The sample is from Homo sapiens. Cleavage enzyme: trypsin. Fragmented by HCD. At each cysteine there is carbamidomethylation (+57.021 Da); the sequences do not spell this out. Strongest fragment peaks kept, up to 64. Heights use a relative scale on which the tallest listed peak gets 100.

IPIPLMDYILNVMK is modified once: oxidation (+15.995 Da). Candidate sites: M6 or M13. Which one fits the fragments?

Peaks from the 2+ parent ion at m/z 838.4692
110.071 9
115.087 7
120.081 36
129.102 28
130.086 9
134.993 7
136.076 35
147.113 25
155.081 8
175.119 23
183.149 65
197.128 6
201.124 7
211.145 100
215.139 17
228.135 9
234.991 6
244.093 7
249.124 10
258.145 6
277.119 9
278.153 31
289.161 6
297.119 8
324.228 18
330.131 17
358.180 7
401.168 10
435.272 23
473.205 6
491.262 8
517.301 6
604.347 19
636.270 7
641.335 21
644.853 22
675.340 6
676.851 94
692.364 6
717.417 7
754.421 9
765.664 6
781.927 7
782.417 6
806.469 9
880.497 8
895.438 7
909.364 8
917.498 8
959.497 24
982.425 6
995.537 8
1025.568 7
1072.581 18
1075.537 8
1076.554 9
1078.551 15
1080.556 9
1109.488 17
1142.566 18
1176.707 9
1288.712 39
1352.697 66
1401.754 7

Site: M6. Peptide: IPIPLM[+15.9949]DYILNVMK. The fragment evidence, y2 at 278.153, y5 at 604.347 and b8 at 959.497, agrees with M6 but not with M13.

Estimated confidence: probable
Peak assignments:
129.10  y1-H2O
130.09  y1-NH3
136.08  imm(Y)
147.11  y1
183.15  a2
211.15  b2
228.14  internal-LN
278.15  y2
324.23  b3
358.18  internal-PLM[+15.9949]
473.21  internal-PLM[+15.9949]D
491.26  y4
604.35  y5
636.27  internal-PLM[+15.9949]DY
644.85  y11-CH4SO 2+
676.85  y11 2+
781.93  y13 2+
806.47  precursor-CH4SO 2+
880.50  y7
959.50  b8
995.54  y8
1072.58  b9
1142.57  y9
1352.70  y11